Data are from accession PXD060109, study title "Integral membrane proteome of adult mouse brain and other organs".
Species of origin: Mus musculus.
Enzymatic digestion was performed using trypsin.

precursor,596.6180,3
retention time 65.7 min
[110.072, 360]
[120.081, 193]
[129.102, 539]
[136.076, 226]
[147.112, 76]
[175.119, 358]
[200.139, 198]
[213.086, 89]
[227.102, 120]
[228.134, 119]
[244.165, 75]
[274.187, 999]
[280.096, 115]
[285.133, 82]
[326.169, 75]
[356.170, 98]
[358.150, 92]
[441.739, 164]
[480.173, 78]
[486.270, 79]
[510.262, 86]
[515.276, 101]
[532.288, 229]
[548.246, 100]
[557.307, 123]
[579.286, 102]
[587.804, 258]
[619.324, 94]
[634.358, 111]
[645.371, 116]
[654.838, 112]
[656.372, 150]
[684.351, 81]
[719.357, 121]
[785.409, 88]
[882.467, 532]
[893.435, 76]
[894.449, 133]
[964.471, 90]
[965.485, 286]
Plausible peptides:
  AC(+47.98)KEAAFHPEVAPDVR 85%
  other 15%
Modified residues: trioxidation on C2
Molecular formula: C76H118N22O26S
Intensity explained: 58%
Bonds covered: 11 of 15
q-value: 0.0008
Source protein: Talin-1 (Tln1, P26039)
Position in protein: 2218-2233
Measured neutral mass: 1786.832 Da
Residues the ladder does not order: A1-K3, A6-F7, P13-D14
Matched peaks: 110.072 is imm H, 120.081 is imm F, 175.119 is y1, 213.086 is int(PD), 227.102 is int(PE), 274.187 is y2, 280.096 is int(C(+47.98)K), 285.133 is int(FH), 326.169 is int(PEV), 356.170 is int(AFH), 441.739 is y8++, 480.173 is b4, 486.270 is y4, 510.262 is y9++, 557.307 is y5, 619.324 is y11++, 654.838 is y12++, 656.372 is y6, 719.357 is y13++, 785.409 is y7, 882.467 is y8